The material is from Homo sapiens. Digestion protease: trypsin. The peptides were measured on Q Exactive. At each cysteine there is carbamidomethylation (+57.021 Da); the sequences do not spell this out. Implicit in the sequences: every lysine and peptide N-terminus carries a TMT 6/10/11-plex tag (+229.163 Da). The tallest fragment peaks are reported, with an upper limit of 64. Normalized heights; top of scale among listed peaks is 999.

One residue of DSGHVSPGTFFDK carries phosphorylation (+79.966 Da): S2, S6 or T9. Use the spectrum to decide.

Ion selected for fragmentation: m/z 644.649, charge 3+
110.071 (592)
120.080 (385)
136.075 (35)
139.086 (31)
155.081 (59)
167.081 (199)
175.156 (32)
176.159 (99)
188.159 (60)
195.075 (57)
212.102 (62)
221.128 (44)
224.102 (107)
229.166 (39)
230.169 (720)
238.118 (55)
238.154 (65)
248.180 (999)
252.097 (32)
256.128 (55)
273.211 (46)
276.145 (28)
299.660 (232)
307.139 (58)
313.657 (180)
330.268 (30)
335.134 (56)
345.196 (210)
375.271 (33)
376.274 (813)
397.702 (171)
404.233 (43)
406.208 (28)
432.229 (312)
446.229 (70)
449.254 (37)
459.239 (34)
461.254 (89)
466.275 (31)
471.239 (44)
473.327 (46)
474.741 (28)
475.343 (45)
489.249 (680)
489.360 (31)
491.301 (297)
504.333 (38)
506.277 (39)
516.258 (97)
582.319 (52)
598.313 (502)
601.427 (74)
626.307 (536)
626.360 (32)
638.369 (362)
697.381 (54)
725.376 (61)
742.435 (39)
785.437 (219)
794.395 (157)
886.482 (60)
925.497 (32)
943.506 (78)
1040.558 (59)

What is seen for y5 at 886.482, y6 at 943.506 and y7 at 1040.558 fits S6 and does not fit T9. There is a fit between b2 at 432.229, b3 at 489.249 and b4 at 626.307 and S6, and none between b2 at 432.229, b3 at 489.249 and b4 at 626.307 and S2. The modification is placed on S6, which gives DSGHVS[Phospho]PGTFFDK.

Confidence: 99%
What each peak is:
ion	m/z
y1	376.274
cleaved tag	230.169
b3	489.249
imm H	110.071
b4	626.307
a4	598.313
imm F	120.080
y3	638.369
b2	432.229
y2	491.301
y4	785.437
b1	345.196
b4++	313.657
b6-H3PO4++	397.702
b6-H3PO4	794.395
a3	461.254
y6	943.506
b7-H3PO4++	446.229
b5	725.376
y5	886.482
internal PG	155.081
y7	1040.558
internal PGT-H2O	238.118
internal PGT	256.128
a5	697.381
b3-H2O	471.239
a2	404.233
y6-H2O	925.497
b8-H3PO4++	474.741